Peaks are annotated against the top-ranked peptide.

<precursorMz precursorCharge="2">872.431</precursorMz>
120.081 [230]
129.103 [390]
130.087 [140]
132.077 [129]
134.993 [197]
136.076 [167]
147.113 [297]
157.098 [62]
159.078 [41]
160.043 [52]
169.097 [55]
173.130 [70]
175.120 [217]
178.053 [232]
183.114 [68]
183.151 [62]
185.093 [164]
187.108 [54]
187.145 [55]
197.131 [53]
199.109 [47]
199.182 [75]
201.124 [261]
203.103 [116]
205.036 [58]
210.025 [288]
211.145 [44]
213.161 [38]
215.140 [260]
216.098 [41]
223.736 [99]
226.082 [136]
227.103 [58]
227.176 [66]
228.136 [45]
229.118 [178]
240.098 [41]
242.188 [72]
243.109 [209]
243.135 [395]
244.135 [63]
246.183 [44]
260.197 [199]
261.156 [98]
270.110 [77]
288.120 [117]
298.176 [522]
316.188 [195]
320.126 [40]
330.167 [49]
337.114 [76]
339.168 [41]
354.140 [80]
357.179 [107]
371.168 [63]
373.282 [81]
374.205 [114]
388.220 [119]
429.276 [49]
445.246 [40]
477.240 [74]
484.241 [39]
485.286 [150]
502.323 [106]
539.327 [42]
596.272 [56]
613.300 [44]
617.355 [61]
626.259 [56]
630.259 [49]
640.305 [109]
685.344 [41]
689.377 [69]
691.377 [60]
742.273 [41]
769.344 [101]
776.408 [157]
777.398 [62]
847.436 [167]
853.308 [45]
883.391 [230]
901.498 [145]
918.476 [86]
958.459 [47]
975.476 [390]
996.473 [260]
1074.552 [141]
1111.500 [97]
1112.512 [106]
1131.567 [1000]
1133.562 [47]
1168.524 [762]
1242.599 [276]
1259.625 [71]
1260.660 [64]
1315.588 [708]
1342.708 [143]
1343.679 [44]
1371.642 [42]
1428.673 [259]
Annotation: 175.120 (y1), 477.240 (y4), 640.305 (y5), 769.344 (y6), 883.391 (y7), 996.473 (y8), 1111.500 (y9), 1168.524 (y10), 1315.588 (y11), 1428.673 (y12), 203.103 (b2), 316.188 (b3), 429.276 (b4), 185.093 (b2-H2O), 298.176 (b3-H2O), 320.126 (internal FGD), 339.168 (internal INE-H2O), 357.179 (internal INE), 120.081 (imm(F)), 136.076 (imm(Y)), 1112.512 (y9 M+1)
Rank 1: TTILFGDINEYSSQR
Match confidence: confident, 99%
Mods: none; Elemental formula: C76H118N20O27; Calculated monoisotopic mass: 1742.8475 Da; Explained intensity: 33%; Bond coverage: 11 of 14; Protein: U3 small nucleolar RNA-associated protein 25 (UTP25, P40498); Location: 600-614; Species: Saccharomyces cerevisiae; Neutral mass: 1742.847 Da; Order taken from the database: S12-Q14

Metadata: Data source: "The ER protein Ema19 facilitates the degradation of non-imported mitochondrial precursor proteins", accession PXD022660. Species in the dataset: Chlamydomonas reinhardtii and Saccharomyces cerevisiae. Experimental condition: material: cell lysate; medium: full medium with 2% glucose; extract: GFP-Trap co-immunoprecipitation, on-bead tryptic digest. Protease used: trypsin. The data come from Q Exactive HF. The software merged each recognised isotope cluster into one peak at charge 1.